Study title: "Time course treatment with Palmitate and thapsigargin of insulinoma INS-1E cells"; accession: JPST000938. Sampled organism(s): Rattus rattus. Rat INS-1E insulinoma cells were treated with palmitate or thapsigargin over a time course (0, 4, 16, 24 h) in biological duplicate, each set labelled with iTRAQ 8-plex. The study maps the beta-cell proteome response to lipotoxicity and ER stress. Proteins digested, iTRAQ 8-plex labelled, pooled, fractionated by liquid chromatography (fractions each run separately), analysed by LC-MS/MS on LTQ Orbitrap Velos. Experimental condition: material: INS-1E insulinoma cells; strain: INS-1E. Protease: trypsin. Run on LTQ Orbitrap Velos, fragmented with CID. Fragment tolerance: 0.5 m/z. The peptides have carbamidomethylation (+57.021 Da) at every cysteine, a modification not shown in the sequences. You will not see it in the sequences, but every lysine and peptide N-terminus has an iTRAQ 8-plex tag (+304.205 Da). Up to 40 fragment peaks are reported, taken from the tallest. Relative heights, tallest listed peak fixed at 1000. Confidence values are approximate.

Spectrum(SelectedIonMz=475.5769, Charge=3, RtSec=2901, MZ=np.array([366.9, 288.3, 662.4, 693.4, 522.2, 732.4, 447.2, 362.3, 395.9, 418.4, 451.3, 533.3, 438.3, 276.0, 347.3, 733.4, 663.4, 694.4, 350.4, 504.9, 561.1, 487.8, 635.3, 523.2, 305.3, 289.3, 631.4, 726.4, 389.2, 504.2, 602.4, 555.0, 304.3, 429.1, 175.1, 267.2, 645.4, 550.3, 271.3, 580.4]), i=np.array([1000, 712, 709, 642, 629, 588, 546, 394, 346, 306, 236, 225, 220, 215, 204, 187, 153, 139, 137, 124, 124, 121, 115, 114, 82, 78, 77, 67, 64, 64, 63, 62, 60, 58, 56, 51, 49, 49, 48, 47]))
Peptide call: LDCPLAM[+15.9949]ER (prob. 99%)
Observed mass: 1423.709 Da
Peak annotations: 366.9 [y_6²⁺] | 693.4 [b_3] | 522.2 [y_4] | 732.4 [y_6] | 447.2 [y_7²⁺] | 395.9 [b_4²⁺] | 418.4 [b_1] | 451.3 [y_3] | 533.3 [b_2] | 347.3 [b_3²⁺] | 733.4 [y_6 M+1] | 694.4 [b_3 M+1] | 487.8 [b_6²⁺] | 635.3 [y_5] | 523.2 [y_4 M+1] | 304.3 [y_2] | 175.1 [y_1]